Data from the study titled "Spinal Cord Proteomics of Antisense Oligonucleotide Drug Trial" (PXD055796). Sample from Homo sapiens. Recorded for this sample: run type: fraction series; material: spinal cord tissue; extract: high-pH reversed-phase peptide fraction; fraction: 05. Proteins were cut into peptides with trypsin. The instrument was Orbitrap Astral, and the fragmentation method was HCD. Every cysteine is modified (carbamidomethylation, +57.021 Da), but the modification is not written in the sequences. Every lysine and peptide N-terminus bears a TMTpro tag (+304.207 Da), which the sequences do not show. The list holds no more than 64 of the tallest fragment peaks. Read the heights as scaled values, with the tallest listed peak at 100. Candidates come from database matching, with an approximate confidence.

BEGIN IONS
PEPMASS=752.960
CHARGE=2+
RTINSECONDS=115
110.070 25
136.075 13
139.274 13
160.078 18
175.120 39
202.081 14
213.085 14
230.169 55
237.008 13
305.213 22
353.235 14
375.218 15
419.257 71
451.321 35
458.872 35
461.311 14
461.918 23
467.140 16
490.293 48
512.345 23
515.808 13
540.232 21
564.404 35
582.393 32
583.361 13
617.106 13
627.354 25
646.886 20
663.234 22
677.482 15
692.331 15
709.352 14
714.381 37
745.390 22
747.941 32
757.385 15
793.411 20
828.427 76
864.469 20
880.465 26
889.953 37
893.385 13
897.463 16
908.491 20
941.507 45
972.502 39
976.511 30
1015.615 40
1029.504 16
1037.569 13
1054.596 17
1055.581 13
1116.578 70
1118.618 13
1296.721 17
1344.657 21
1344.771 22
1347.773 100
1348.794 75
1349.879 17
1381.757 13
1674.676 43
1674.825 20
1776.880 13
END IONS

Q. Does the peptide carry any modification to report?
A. None to report.

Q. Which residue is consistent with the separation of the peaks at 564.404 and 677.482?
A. The observed gap, 113.078, agrees with the residue mass of leucine or isoleucine (L/I), 113.084.

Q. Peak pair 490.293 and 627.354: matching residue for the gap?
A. A gap of 137.061 fits histidine (H), residue mass 137.059.

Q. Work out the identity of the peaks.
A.
  110.070 immonium H
  305.213 tag ion
  419.257 b1
  451.321 y1
  490.293 b2
  564.404 y2
  627.354 b3
  677.482 y3
  714.381 b4
  828.427 b5
  941.507 b6
  1015.615 y6
  1037.569 b7-NH3
  1054.596 b7

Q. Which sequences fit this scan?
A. NAHSNILK
Confidence: firm, 99%
Next best: none

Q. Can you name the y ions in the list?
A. y1, y2, y3 and y6.

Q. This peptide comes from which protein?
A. MICOS complex subunit MIC60 (IMMT, Q16891), residues 250 to 257.

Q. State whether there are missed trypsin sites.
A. No, none.